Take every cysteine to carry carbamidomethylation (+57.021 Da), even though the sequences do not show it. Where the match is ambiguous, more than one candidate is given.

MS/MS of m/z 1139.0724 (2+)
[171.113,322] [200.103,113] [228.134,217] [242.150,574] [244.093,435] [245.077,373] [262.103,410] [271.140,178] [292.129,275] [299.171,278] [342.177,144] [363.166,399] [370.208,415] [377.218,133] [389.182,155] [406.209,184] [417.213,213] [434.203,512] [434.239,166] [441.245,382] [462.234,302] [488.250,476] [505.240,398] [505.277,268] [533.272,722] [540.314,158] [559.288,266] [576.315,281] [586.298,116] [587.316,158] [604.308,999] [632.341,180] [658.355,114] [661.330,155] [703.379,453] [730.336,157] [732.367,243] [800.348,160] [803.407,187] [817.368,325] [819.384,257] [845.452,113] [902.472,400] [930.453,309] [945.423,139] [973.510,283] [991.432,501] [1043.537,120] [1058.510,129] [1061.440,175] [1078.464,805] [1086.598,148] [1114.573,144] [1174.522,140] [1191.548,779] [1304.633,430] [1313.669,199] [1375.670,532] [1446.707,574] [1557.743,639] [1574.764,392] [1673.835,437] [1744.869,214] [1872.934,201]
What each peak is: 262.103 y2 | 819.384 y7 | 991.432 y9 | 1078.464 y10 | 1191.548 y11 | 1304.633 y12 | 1375.670 y13 | 1446.707 y14 | 1574.764 y15 | 1673.835 y16 | 1744.869 y17 | 1872.934 y19 | 171.113 b2 | 242.150 b3 | 462.234 b5 | 533.272 b6 | 604.308 b7 | 703.379 b8 | 902.472 b10 | 973.510 b11 | 1086.598 b12 | 244.093 y2-H2O | 245.077 y2-NH3 | 1061.440 y10-NH3 | 1174.522 y11-NH3 | 1557.743 y15-NH3 | 586.298 b7-H2O | 434.239 a5 | 505.277 a6 | 576.315 a7 | 200.103 internal QA | 228.134 internal VQ | 271.140 internal QAA | 292.129 internal AYG | 299.171 internal AVQ | 342.177 internal NVQ | 363.166 internal AYGA | 370.208 internal AAVQ
Candidates, best first:
- AVAYGAAVQAAILSGDKSENVQD, 0.99
PTMs: none; Theoretical neutral mass: 2276.1285 Da; Precursor mass error: +0.8 ppm; Share of listed intensity explained: 72%; Protein: Heat shock cognate 71 kDa protein (HSPA8, P11142); Position in protein: 368-390; Protein's organism: Homo sapiens; Peptide ends: one end was not made by the enzyme

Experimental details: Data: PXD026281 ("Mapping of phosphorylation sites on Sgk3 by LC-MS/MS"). The sample under study is from Homo sapiens. Experimental condition: strain: HEK 293T cells (expression host); material: purified recombinant Sgk3 protein; extract: GluC digest. Peptides were generated by digestion with Glu-C. Mass spectrometer used: Q Exactive. Multiply charged fragments may be listed at their singly charged m/z, since the data were charge-deconvoluted.